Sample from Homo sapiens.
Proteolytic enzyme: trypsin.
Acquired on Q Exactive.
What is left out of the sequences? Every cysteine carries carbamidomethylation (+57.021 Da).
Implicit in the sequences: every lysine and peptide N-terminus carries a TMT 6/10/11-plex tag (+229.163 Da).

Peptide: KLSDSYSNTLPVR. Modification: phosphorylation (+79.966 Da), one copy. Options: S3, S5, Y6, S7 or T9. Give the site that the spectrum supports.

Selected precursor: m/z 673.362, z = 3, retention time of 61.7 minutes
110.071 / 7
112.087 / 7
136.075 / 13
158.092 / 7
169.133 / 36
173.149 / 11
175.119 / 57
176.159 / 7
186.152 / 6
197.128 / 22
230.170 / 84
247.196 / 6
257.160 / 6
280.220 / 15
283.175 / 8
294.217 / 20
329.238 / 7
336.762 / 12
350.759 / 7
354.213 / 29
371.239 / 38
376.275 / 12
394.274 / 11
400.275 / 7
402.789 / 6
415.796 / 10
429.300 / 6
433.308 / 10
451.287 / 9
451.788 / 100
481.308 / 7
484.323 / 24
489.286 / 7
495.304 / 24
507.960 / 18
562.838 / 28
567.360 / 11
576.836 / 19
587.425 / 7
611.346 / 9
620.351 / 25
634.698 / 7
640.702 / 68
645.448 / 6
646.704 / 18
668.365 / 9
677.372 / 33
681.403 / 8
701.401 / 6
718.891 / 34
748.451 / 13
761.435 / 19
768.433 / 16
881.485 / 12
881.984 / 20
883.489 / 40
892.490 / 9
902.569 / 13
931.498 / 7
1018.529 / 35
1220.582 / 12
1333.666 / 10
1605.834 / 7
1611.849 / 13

The observation of b7^2 at 620.351 and b8^2 at 677.372 is consistent with T9 and inconsistent with S7. Putting the modification on T9 matches b6^2 at 576.836, b7^2 at 620.351 and b8^2 at 677.372; putting it on Y6 does not. The ions b5^2 at 495.304, b7^2 at 620.351 and b8^2 at 677.372 fit T9 and not S5. The modification is assigned to T9: KLSDSYSNT[+79.9663]LPVR.

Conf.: secure
Peak identities: 175.119 (y1) | 371.239 (y3) | 484.323 (y4) | 587.425 (b1) | 294.217 (b1^2) | 350.759 (b2^2) | 394.274 (b3^2) | 902.569 (b4) | 451.788 (b4^2) | 495.304 (b5^2) | 576.836 (b6^2) | 620.351 (b7^2) | 677.372 (b8^2) | 158.092 (y1-NH3) | 257.160 (y2-NH3) | 354.213 (y3-NH3) | 567.360 (y5-H3PO4) | 681.403 (y6-H3PO4) | 768.433 (y7-H3PO4) | 931.498 (y8-H3PO4) | 1018.529 (y9-H3PO4) | 1220.582 (y11-H3PO4) | 1333.666 (y12-H3PO4) | 611.346 (b7-H2O^2) | 668.365 (b8-H2O^2) | 718.891 (b9-H3PO4^2) | 640.702 (p-H3PO4^3) | 169.133 (internal PV-CO) | 197.128 (internal PV) | 112.087 (imm R-NH3) | 136.075 (imm Y) | 230.170 (cleaved tag)